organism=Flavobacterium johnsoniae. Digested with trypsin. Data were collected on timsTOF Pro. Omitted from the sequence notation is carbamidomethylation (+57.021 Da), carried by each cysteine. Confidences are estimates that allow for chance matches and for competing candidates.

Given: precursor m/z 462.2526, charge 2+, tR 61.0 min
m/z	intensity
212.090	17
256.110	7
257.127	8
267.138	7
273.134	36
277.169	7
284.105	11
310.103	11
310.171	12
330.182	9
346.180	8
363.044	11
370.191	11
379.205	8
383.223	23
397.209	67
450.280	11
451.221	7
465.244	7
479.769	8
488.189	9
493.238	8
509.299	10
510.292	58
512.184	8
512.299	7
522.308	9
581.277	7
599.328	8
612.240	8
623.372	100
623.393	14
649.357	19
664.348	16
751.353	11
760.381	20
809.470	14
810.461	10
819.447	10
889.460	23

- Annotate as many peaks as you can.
  310.171 y2 +YK | 397.209 y3 +S | 510.292 y4 +L | 623.372 y5 +L | 809.470 y6 +W | 284.105 b2-NH3 | 760.381 b6-NH3 | 273.134 a2

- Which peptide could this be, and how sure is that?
  NWLLSYK 99%